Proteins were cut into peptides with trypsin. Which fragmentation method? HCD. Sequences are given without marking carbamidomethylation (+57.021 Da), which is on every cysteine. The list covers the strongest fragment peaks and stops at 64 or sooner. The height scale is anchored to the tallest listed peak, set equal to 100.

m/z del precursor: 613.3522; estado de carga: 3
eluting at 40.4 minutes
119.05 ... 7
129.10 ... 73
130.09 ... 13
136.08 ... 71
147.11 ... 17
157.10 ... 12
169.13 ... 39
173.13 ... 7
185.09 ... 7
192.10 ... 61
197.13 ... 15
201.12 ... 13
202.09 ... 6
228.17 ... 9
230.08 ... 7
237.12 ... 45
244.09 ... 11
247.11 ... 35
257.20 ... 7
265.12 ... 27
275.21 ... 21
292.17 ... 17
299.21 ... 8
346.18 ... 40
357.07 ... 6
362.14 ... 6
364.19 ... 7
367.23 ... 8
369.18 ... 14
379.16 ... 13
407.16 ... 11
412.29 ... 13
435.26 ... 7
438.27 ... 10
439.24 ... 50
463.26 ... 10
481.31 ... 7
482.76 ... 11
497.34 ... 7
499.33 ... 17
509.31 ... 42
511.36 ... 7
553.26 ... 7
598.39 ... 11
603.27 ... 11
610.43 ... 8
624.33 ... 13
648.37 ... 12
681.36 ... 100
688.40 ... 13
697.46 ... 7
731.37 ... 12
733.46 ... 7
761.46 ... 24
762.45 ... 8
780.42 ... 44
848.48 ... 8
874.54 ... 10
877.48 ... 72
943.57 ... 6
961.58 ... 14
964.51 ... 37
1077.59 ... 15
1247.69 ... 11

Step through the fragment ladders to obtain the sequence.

The precursor has m/z 613.3522 and charge 3+, which gives a neutral mass of 1837.035 Da.

y fragments, read from the C-terminus, starting with one water and one proton (19.018):
y1 147.11: +128.09 = K
y2 275.21: +128.10 = K
y3 438.27: +163.06 = Y
y4 509.31: +71.04 = A
y5 624.33: +115.02 = D
y6 681.36: +57.03 = G
y7 780.42: +99.06 = V
y8 877.48: +97.06 = P
y9 964.51: +87.03 = S
y10 1077.59: +113.08 = L/I
y12 1247.69: +170.10 = a gap that may be A + V, or G + L/I (this step gives no order)
Subtract the last y ion from the whole peptide (MH+): 590.35 = unidentified residues

b series | from N-terminus | start H+ (1.007):
b2 265.12: +264.11 = a gap that may be T + Y (this step gives no order)
b3 364.19: +99.07 = V
b4 463.26: +99.07 = V
b6 648.37: +185.11 = a gap that may be G + K (this step gives no order)
b7 761.46: +113.09 = L/I
b8 874.54: +113.08 = L/I
b9 961.58: +87.04 = S

Across the two ladders, b 463.26 to the complement of y 1247.69: 128.10 = K
Across the two ladders, b 648.37 to the complement of y 1247.69: 57.01 = G

Result: <gap 264.11>VVKGLLSPVGDAYKK, incomplete where a mass is shown. Mass does not tell L from I, so L stands for either.

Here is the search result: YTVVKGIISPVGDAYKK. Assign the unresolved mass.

264.11: YT, 264.111 by calculation
Total: 1837.035 Da calculated, 1837.035 Da from the precursor.

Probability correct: 99%
Peak annotations:
129.10: y1-H2O
130.09: y1-NH3
136.08: imm(Y)
147.11: y1
157.10: VG internal
169.13: PV-CO internal
173.13: TV-CO internal
185.09: SP internal
197.13: PV internal
201.12: TV internal
228.17: VK internal
237.12: a2
244.09: GDA internal
247.11: b2-H2O
257.20: y2-H2O
265.12: b2
275.21: y2
292.17: YK internal
299.21: KGI internal
346.18: b3-H2O
364.19: b3
369.18: PVGD internal
407.16: GDAY internal
412.29: KGII internal
435.26: a4
438.27: y3
439.24: y8++
463.26: b4
482.76: y9++
509.31: y4
603.27: PVGDAY internal
624.33: y5
648.37: b6
681.36: y6
688.40: y13++
733.46: a7
761.46: b7
780.42: y7
874.54: b8
877.48: y8
961.58: b9
964.51: y9
1077.59: y10
1247.69: y12